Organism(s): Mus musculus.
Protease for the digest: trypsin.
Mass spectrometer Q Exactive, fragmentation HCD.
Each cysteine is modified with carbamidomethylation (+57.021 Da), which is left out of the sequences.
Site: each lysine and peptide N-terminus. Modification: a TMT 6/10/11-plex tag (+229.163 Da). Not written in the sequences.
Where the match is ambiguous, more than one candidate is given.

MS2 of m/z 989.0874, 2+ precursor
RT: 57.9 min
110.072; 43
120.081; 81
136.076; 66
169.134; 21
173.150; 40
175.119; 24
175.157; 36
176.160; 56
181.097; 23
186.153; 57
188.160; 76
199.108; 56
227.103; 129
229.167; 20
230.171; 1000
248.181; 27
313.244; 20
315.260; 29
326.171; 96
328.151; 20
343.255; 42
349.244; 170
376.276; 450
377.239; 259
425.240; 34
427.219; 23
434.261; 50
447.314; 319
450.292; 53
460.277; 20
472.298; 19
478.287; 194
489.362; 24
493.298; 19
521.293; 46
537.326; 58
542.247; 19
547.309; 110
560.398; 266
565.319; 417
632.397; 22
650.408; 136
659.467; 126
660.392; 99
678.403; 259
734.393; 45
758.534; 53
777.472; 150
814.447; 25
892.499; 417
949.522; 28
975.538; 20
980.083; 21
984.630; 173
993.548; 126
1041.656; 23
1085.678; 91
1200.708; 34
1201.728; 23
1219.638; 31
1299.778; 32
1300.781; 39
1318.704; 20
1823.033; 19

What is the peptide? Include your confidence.
#1 FTSIVDTPEVVLAK: firm, 99%

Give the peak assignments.
m/z 376.276: y1
m/z 447.314: y2
m/z 560.398: y3
m/z 659.467: y4
m/z 758.534: y5
m/z 984.630: y7
m/z 1085.678: y8
m/z 1200.708: y9
m/z 1299.778: y10
m/z 377.239: b1
m/z 478.287: b2
m/z 565.319: b3
m/z 678.403: b4
m/z 777.472: b5
m/z 892.499: b6
m/z 993.548: b7
m/z 1219.638: b9
m/z 1318.704: b10
m/z 460.277: b2-H2O
m/z 547.309: b3-H2O
m/z 660.392: b4-H2O
m/z 975.538: b7-H2O
m/z 349.244: a1
m/z 450.292: a2
m/z 537.326: a3
m/z 650.408: a4
m/z 980.083: p-H2O^2
m/z 181.097: internal TP-H2O
m/z 199.108: internal TP
m/z 227.103: internal PE
m/z 326.171: internal PEV
m/z 328.151: internal TPE
m/z 425.240: internal PEVV
m/z 427.219: internal TPEV
m/z 120.081: imm F
m/z 230.171: tag ion
m/z 1300.781: y10 iso1

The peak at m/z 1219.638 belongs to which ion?
The signal at m/z 1219.638 is annotated b9: the first 9 residues (FTSIVDTPE), charge 1+.

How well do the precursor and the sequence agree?
By calculation the m/z is 989.0873, which means an error of +0.1 ppm.

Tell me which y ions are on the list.
y1, y2, y3, y4, y5, y7, y8, y9 and y10.